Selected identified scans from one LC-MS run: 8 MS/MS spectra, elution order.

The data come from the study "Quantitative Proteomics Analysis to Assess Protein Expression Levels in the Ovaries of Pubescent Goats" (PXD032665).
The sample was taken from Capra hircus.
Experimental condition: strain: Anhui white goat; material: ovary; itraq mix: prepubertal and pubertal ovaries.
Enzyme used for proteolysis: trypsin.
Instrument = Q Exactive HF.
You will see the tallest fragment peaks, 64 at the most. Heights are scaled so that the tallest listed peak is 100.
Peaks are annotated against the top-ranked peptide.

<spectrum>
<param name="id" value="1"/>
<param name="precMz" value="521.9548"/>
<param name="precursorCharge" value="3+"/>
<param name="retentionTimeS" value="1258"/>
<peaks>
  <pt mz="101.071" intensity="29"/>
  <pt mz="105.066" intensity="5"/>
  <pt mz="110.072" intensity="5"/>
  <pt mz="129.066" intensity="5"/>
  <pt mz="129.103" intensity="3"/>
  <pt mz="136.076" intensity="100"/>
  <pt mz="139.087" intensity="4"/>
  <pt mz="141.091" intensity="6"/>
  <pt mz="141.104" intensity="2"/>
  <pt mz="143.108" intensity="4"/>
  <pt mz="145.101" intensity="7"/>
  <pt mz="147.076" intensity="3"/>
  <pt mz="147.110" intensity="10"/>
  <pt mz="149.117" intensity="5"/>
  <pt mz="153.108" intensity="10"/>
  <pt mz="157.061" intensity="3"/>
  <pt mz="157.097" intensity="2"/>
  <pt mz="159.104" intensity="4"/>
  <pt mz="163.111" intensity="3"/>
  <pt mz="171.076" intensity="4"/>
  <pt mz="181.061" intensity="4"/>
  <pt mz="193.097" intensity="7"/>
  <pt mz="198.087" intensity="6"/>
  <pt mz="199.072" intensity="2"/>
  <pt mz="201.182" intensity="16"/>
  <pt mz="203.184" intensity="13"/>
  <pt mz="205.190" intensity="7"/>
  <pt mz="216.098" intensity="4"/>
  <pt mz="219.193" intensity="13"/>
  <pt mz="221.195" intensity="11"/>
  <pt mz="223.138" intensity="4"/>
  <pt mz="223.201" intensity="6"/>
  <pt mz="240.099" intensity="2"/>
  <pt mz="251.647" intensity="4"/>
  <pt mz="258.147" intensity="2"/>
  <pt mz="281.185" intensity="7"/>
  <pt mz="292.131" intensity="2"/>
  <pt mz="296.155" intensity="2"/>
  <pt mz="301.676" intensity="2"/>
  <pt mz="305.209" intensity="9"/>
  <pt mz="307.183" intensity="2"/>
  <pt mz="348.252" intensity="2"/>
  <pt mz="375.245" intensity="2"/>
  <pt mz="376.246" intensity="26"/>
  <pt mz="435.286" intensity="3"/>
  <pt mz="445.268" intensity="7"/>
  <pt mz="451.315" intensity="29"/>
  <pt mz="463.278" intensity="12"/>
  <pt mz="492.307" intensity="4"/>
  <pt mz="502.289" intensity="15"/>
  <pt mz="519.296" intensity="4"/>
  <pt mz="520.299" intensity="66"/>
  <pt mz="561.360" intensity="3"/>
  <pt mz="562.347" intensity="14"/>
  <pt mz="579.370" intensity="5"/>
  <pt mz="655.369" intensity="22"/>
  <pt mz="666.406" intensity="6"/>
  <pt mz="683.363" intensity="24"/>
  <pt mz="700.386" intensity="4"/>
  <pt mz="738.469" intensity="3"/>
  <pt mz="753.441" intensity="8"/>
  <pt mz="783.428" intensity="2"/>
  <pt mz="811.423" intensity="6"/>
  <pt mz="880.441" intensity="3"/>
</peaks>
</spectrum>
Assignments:
| m/z | ion |
|---|---|
| 451.315 | y1 +K(+304.21) |
| 579.370 | y2 +Q |
| 666.406 | y3 +S |
| 753.441 | y4 +S |
| 376.246 | b1 +(+304.21)-A |
| 463.278 | b2 +S |
| 520.299 | b3 +G |
| 683.363 | b4 +Y |
| 811.423 | b5 +Q |
| 561.360 | y2-H2O |
| 562.347 | y2-NH3 |
| 445.268 | b2-H2O |
| 502.289 | b3-H2O |
| 880.441 | b6-H2O |
| 348.252 | a1 |
| 435.286 | a2 |
| 492.307 | a3 |
| 655.369 | a4 |
| 783.428 | a5 |
| 198.087 | int(QS-H2O) |
| 216.098 | int(QS) |
| 101.071 | imm(Q) |
| 136.076 | imm(Y) |
| 305.209 | whole tag |
What it could be:
#1 (+304.21)-ASGYQSSQK(+304.21) | near certain, 99%
Molecular formula: C53[13C]14H110N18[15N]2O22
Order not shown by the fragments: none

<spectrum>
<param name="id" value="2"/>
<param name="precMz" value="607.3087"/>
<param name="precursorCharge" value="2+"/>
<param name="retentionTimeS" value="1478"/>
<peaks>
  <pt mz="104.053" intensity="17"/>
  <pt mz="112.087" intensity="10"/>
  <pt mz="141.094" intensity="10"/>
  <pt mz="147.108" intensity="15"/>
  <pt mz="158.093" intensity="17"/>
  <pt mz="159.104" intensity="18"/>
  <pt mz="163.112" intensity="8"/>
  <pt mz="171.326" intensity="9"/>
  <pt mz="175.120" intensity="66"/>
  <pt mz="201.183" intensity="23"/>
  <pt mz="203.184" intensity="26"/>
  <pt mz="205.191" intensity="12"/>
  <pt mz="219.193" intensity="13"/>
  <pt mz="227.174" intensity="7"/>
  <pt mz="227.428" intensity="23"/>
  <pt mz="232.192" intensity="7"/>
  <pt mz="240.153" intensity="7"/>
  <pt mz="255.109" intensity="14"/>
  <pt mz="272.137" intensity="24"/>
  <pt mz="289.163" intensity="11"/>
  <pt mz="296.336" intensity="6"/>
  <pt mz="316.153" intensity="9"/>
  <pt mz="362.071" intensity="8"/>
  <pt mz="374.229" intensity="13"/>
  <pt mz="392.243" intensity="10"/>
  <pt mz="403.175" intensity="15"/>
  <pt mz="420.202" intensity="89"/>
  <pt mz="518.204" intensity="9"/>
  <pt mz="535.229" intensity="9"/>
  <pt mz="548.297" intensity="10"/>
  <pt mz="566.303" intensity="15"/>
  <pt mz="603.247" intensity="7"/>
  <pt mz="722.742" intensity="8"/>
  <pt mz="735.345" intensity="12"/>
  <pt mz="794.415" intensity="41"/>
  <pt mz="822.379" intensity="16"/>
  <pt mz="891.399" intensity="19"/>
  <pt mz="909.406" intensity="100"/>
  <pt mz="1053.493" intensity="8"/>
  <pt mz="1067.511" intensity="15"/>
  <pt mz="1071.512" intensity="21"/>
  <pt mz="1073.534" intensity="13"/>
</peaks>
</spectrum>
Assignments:
| m/z | ion |
|---|---|
| 175.120 | y1 +R |
| 289.163 | y2 +N |
| 420.202 | y3 +M |
| 535.229 | y4 +D |
| 735.345 | y6 +SL |
| 822.379 | y7 +S |
| 392.243 | b1 +(+304.21)-S |
| 566.303 | b3 +SS |
| 794.415 | b5 +LD |
| 158.093 | y1-NH3 |
| 272.137 | y2-NH3 |
| 403.175 | y3-NH3 |
| 518.204 | y4-NH3 |
| 316.153 | y5-NH3++ |
| 548.297 | b3-H2O |
| 104.053 | imm(M) |
| 112.087 | imm(R-NH3) |
What it could be:
#1 (+304.21)-SSSLDMNR | near certain, 99%
Molecular formula: C41[13C]7H84N15[15N]O18S
From protein: RALBP1 associated Eps domain containing 1 (REPS1, A0A452FPD2)
Order not shown by the fragments: none

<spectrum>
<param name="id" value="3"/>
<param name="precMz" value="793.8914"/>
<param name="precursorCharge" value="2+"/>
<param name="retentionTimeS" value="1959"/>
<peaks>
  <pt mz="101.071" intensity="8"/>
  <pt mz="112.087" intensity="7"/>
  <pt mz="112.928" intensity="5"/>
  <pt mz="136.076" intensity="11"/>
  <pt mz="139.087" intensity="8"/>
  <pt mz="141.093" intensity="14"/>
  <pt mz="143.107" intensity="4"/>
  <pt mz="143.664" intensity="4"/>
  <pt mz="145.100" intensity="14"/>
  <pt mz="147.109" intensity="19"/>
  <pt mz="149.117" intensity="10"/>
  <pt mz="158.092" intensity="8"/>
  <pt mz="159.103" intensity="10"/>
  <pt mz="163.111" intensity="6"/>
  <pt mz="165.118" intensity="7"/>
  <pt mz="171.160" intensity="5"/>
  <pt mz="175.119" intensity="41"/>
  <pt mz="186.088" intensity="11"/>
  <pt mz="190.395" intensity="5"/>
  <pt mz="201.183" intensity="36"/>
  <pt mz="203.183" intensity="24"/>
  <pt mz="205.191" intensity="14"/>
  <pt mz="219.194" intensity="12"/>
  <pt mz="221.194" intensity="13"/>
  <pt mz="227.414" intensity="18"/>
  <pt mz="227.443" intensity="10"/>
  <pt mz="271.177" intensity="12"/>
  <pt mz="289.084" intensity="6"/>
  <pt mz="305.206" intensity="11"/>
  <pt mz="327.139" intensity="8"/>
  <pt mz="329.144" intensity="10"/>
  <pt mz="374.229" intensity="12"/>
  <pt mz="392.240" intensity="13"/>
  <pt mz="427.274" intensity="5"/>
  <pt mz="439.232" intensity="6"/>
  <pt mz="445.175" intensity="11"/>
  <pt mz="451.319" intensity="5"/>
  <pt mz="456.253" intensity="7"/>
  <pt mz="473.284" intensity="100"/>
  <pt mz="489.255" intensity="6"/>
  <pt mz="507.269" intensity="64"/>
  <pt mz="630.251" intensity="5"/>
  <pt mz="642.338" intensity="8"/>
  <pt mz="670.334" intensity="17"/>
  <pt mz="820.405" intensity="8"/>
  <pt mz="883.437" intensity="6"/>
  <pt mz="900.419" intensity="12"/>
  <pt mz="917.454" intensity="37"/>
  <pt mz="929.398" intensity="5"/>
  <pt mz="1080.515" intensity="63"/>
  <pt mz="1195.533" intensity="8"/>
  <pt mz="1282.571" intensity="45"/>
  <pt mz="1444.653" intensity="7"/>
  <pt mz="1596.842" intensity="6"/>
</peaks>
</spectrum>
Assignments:
| m/z | ion |
|---|---|
| 175.119 | y1 +R |
| 473.284 | y4 +GQL |
| 820.405 | y7 +MTD |
| 917.454 | y8 +P |
| 1080.515 | y9 +Y |
| 1195.533 | y10 +D |
| 392.240 | b1 +(+304.21)-S |
| 507.269 | b2 +D |
| 670.334 | b3 +Y |
| 158.092 | y1-NH3 |
| 271.177 | y2-NH3 |
| 456.253 | y4-NH3 |
| 900.419 | y8-NH3 |
| 489.255 | b2-H2O |
| 1282.571 | b9-NH3 |
| 642.338 | a3 |
| 186.088 | int(GQ) |
| 445.175 | int(PMTD) |
| 630.251 | int(PMTDGQ) |
| 101.071 | imm(Q) |
| 112.087 | imm(R-NH3) |
| 136.076 | imm(Y) |
What it could be:
#1 (+304.21)-SDYPMTDGQLR | near certain, 99%
Molecular formula: C60[13C]7H107N18[15N]O23S
Order not shown by the fragments: M5-D7, G8-L10

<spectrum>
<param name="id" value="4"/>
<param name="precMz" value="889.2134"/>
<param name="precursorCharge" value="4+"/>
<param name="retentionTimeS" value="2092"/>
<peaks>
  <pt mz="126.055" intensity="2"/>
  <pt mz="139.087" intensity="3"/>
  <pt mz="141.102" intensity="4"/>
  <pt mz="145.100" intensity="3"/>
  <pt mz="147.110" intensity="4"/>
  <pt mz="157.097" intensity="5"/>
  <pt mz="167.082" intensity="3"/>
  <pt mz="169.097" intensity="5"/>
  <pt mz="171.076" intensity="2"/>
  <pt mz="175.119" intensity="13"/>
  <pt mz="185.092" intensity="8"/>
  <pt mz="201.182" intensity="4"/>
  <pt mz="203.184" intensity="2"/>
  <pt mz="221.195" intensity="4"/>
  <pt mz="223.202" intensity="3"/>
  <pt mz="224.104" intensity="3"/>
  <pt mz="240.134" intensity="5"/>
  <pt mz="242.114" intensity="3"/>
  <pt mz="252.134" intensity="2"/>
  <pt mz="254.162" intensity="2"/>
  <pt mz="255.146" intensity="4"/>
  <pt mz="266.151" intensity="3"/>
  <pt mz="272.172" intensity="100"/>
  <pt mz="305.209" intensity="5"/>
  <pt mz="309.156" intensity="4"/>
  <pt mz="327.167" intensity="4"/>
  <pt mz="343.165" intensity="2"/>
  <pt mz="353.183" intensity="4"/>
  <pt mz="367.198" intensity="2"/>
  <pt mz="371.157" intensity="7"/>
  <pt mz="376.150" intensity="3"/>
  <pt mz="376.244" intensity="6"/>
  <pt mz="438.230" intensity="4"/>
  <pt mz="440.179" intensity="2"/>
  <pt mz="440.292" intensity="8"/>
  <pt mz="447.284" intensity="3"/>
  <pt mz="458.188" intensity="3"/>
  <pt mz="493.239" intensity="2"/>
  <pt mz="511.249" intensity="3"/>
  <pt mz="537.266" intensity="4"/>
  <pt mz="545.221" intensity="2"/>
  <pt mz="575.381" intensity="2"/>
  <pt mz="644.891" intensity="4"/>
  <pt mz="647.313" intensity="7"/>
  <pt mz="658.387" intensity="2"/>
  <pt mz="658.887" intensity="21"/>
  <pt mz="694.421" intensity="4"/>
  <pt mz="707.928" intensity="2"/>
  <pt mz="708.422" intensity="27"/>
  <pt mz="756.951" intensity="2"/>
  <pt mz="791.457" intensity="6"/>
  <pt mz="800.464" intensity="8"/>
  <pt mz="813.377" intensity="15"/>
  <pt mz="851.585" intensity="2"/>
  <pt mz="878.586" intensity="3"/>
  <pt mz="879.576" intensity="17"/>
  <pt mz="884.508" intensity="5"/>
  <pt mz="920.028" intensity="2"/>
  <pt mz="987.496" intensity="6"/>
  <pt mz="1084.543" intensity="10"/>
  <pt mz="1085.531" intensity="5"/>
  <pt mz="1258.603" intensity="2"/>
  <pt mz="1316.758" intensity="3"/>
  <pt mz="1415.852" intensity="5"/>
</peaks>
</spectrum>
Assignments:
| m/z | ion |
|---|---|
| 175.119 | y1 +R |
| 272.172 | y2 +P |
| 647.313 | y5 +PYD |
| 987.496 | y9 |
| 1084.543 | y10 +P |
| 1258.603 | y12 +SS |
| 376.244 | b1 +(+304.21)-A |
| 447.284 | b2 +A |
| 879.576 | b3 +K(+304.21) |
| 440.292 | b3++ |
| 1316.758 | b8 |
| 658.887 | b8++ |
| 1415.852 | b9 +V |
| 708.422 | b9++ |
| 756.951 | b10++ +P |
| 800.464 | b11++ +S |
| 884.508 | b13++ +PA |
| 920.028 | b14++ +A |
| 254.162 | y2-H2O |
| 255.146 | y2-NH3 |
| 791.457 | b11-H2O++ |
| 851.585 | a3 |
| 141.102 | int(PA-CO) |
| 157.097 | int(PS-CO) |
| 167.082 | int(PS-H2O) |
| 169.097 | int(PA) |
| 185.092 | int(PS) |
| 224.104 | int(PSG-H2O) |
| 240.134 | int(PAA) |
| 242.114 | int(PSG) |
| 252.134 | int(PGP) |
| 309.156 | int(PGPG) |
| 327.167 | int(SPAA) |
| 353.183 | int(PSPA) |
| 367.198 | int(PPAT) |
| 371.157 | int(PSGE) |
| 376.150 | int(PYD) |
| 438.230 | int(PPATA) |
| 458.188 | int(PSGES) |
| 511.249 | int(PSPAAS) |
| 537.266 | int(PGPGEV) |
| 545.221 | int(PSGESS) |
| 305.209 | whole tag |
What it could be:
#1 (+304.21)-AAK(+304.21)PGPGEVPSPAASPSGESSPPATAPYDPR | near certain, 99%
Molecular formula: C142[13C]14H245N41[15N]2O51
From protein: Zinc finger CCCH domain-containing protein 4 (ZC3H4, A0A452EJI5)
Order not shown by the fragments: P4-E8, P12-A13, S15-E19, P23-A26, P27-D29

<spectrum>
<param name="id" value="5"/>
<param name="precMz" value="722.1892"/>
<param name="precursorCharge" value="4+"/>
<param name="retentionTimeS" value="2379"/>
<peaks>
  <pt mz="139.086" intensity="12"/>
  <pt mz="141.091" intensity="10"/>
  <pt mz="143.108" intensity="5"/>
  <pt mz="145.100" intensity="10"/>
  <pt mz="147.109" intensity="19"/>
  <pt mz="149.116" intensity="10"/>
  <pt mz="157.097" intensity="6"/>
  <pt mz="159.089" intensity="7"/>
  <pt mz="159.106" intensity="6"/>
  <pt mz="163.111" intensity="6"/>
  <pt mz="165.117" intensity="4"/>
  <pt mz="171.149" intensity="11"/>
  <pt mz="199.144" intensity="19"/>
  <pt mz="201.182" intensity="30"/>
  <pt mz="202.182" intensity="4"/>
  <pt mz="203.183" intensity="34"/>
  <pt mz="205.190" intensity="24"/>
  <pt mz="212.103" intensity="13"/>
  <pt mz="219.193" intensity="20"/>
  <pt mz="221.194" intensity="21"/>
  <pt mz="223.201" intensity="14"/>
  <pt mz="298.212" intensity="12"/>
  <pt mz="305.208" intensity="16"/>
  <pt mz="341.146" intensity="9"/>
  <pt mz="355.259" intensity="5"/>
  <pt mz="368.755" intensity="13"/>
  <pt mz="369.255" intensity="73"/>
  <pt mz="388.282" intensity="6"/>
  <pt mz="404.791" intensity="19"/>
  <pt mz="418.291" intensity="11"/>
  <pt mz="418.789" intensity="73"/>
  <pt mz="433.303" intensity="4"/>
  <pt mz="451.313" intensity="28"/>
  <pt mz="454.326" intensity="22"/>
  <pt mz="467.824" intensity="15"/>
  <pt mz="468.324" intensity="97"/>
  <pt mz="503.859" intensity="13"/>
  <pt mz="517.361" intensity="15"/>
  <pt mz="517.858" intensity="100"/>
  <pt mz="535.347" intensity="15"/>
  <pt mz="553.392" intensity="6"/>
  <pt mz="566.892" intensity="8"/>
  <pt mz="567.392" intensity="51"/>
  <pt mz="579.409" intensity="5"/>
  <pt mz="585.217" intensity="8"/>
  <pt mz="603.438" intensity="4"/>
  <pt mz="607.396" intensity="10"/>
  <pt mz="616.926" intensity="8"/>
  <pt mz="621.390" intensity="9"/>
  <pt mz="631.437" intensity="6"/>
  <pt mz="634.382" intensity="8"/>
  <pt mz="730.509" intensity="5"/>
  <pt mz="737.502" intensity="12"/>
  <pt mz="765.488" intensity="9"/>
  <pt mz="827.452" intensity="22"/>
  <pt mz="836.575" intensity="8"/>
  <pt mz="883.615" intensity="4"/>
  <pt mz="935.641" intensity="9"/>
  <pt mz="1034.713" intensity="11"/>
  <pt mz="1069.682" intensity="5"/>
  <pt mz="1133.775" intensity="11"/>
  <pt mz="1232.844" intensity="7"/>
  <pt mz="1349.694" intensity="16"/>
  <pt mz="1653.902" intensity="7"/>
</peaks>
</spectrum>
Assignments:
| m/z | ion |
|---|---|
| 451.313 | y1 +K(+304.21) |
| 883.615 | y2 +K(+304.21) |
| 1069.682 | y3 +W |
| 535.347 | y3++ |
| 1653.902 | y8 |
| 827.452 | y8++ |
| 737.502 | b1 +(+304.21)-K(+304.21) |
| 369.255 | b1++ |
| 836.575 | b2 +V |
| 418.789 | b2++ |
| 935.641 | b3 +V |
| 468.324 | b3++ |
| 1034.713 | b4 +V |
| 517.858 | b4++ |
| 1133.775 | b5 +V |
| 567.392 | b5++ |
| 1232.844 | b6 +V |
| 616.926 | b6++ |
| 433.303 | y1-H2O |
| 171.149 | int(VV-CO) |
| 199.144 | int(VV) |
| 212.103 | int(PN) |
| 298.212 | int(VVV) |
| 159.089 | imm(W) |
| 305.208 | whole tag |
What it could be:
#1 (+304.21)-K(+304.21)VVVVVPNEEDWK(+304.21)K(+304.21) | near certain, 99%
Molecular formula: C105[13C]28H221N31[15N]4O34
Order not shown by the fragments: P7-D11

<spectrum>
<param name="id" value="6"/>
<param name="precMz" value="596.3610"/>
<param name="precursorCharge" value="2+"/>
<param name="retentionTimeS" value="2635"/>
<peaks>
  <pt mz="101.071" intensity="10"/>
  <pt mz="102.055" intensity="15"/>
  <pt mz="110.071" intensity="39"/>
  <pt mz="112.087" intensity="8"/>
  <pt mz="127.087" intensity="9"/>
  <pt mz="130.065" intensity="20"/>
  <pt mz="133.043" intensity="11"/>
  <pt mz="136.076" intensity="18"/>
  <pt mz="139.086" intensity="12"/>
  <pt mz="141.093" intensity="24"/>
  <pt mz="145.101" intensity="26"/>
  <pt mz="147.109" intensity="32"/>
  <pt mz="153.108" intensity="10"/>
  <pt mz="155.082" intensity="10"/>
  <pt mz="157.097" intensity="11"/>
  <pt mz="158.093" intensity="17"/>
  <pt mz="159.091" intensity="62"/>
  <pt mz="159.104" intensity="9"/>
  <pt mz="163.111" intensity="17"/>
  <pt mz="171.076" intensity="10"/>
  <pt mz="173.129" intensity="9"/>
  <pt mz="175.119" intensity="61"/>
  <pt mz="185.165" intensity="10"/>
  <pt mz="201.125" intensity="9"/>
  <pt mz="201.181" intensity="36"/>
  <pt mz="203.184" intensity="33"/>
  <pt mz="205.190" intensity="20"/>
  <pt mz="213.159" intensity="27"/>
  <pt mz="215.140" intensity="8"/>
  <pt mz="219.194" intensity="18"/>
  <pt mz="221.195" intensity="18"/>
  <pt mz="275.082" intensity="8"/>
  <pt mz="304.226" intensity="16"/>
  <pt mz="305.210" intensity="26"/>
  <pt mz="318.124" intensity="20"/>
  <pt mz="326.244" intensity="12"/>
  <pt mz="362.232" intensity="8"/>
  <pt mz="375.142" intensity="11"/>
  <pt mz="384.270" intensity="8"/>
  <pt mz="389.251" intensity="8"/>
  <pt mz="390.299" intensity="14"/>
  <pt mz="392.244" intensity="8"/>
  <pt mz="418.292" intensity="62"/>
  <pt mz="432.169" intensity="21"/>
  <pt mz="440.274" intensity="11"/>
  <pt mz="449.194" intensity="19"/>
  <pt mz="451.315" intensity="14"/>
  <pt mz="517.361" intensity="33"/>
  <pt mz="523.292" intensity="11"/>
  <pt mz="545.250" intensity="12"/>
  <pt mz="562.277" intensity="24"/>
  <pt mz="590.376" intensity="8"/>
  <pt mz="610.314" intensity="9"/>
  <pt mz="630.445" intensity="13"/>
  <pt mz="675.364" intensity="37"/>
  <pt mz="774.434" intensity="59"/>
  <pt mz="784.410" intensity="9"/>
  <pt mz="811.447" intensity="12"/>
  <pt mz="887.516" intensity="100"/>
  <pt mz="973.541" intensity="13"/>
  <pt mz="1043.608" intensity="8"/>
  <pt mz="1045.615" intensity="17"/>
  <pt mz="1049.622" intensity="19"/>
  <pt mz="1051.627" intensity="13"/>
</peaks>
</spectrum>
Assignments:
| m/z | ion |
|---|---|
| 175.119 | y1 +R |
| 449.194 | y4 +GGC(+57.02) |
| 562.277 | y5 +I |
| 675.364 | y6 +L |
| 774.434 | y7 +V |
| 418.292 | b1 +(+304.21)-L |
| 517.361 | b2 +V |
| 630.445 | b3 +L |
| 158.093 | y1-NH3 |
| 318.124 | y2-NH3 |
| 375.142 | y3-NH3 |
| 432.169 | y4-NH3 |
| 545.250 | y5-NH3 |
| 390.299 | a1 |
| 275.082 | int(GGC(+57.02)) |
| 326.244 | int(VLI) |
| 112.087 | imm(R-NH3) |
| 133.043 | imm(C(cam)) |
What it could be:
#1 (+304.21)-LVLIGGC(+57.02)R | very likely, 95%
Molecular formula: C45[13C]7H94N15[15N]O13S
Order not shown by the fragments: G5-C7

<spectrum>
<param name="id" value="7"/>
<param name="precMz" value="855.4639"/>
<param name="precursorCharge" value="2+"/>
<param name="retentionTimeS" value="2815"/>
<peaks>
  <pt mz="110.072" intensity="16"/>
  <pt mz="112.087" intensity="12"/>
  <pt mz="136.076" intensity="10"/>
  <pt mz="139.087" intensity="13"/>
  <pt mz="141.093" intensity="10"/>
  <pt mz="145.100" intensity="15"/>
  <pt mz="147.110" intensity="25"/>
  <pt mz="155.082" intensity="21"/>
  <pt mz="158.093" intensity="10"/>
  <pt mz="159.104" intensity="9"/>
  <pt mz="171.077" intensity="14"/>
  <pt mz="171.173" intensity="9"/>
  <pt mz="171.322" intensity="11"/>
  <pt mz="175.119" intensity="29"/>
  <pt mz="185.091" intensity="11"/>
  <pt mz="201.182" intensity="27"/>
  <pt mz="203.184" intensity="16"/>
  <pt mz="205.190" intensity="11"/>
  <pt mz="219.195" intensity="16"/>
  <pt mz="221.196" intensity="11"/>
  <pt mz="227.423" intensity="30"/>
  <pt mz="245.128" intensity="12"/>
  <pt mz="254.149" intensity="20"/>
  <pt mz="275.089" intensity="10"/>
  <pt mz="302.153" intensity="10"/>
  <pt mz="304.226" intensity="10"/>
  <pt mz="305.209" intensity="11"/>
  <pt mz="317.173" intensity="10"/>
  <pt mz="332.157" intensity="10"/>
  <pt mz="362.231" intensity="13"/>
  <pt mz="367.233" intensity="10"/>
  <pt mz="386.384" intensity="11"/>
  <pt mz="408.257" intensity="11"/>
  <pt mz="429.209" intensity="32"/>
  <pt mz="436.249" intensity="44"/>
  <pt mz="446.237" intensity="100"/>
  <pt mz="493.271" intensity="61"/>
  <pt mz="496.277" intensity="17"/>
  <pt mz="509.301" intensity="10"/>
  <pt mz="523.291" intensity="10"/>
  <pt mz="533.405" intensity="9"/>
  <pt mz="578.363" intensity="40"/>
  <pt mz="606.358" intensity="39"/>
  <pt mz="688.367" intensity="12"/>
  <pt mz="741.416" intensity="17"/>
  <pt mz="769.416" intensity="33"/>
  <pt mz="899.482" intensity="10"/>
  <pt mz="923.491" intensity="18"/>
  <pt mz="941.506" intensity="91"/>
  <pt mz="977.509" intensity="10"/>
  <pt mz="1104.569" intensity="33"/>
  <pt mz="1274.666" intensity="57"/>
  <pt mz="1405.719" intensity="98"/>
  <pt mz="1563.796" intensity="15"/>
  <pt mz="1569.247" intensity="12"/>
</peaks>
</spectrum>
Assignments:
| m/z | ion |
|---|---|
| 175.119 | y1 +R |
| 446.237 | y4 +PSS |
| 688.367 | y6 +LE |
| 941.506 | y9 +PGV |
| 1104.569 | y10 +Y |
| 1274.666 | y12 +GL |
| 436.249 | b1 +(+304.21)-M |
| 493.271 | b2 +G |
| 606.358 | b3 +L |
| 769.416 | b4 +Y |
| 923.491 | b6 +PG |
| 158.093 | y1-NH3 |
| 245.128 | y2-NH3 |
| 332.157 | y3-NH3 |
| 429.209 | y4-NH3 |
| 408.257 | a1 |
| 578.363 | a3 |
| 155.082 | int(PG) |
| 185.091 | int(PS) |
| 254.149 | int(PGV) |
| 367.233 | int(PGVL) |
| 496.277 | int(PGVLE) |
| 112.087 | imm(R-NH3) |
| 136.076 | imm(Y) |
What it could be:
#1 (+304.21)-MGLYPGVLEPSSR | near certain, 99%
Molecular formula: C69[13C]7H124N19[15N]O22S
Order not shown by the fragments: P5-G6, L8-E9, P10-S12

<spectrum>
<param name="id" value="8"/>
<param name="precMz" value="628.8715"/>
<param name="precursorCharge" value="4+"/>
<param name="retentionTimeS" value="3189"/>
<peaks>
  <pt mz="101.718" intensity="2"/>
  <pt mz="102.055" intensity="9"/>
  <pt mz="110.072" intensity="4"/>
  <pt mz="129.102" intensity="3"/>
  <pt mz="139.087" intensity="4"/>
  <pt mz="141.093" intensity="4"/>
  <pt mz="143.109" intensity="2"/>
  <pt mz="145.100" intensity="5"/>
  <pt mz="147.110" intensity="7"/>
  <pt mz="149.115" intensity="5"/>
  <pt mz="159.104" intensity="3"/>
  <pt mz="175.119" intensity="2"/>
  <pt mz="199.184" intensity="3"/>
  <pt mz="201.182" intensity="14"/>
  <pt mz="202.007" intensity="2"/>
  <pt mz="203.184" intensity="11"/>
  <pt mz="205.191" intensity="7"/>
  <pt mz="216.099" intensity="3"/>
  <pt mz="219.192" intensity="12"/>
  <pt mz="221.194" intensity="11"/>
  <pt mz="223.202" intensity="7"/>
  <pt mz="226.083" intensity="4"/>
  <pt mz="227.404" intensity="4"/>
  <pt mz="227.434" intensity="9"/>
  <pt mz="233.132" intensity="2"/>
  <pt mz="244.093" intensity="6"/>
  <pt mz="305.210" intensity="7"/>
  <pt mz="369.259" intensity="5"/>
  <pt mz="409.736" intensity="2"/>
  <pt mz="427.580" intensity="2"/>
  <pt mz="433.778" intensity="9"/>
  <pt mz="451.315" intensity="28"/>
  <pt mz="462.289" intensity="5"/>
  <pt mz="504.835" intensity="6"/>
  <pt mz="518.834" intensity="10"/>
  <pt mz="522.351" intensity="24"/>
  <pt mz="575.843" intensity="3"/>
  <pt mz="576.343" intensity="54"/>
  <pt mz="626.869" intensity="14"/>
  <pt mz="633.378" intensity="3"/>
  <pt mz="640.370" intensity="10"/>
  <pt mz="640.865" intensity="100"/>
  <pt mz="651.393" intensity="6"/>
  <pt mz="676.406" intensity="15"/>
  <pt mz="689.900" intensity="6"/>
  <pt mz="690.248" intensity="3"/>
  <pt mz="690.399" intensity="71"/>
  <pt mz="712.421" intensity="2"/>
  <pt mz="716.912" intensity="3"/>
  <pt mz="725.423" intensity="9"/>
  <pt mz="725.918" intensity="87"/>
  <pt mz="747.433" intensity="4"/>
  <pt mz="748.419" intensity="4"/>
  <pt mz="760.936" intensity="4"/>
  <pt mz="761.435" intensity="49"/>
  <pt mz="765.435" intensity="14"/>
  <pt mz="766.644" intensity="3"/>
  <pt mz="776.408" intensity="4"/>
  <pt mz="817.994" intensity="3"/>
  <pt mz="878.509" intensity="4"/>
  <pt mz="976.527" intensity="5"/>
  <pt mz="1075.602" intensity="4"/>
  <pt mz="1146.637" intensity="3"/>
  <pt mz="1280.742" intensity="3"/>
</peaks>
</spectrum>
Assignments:
| m/z | ion |
|---|---|
| 451.315 | y1 +K(+304.21) |
| 522.351 | y2 +A |
| 651.393 | y3 +E |
| 765.435 | y4 +N |
| 369.259 | b1++ +(+304.21)-K(+304.21) |
| 433.778 | b2++ +E |
| 462.289 | b3++ +G |
| 518.834 | b4++ +L |
| 576.343 | b5++ +D |
| 640.865 | b6++ +E |
| 690.399 | b7++ +V |
| 725.918 | b8++ +A |
| 761.435 | b9++ +A |
| 633.378 | y3-H2O |
| 716.912 | b8-H2O++ |
| 216.099 | int(NE-CO) |
| 226.083 | int(NE-H2O) |
| 244.093 | int(NE) |
| 102.055 | imm(E) |
| 305.210 | whole tag |
What it could be:
#1 (+304.21)-K(+304.21)EGLDEVAAIINEAK(+304.21) | near certain, 99%
Molecular formula: C90[13C]21H190N27[15N]3O34
From protein: Cytoskeleton-associated protein 5 (CKAP5, A0A8C2S3Q1)
Order not shown by the fragments: none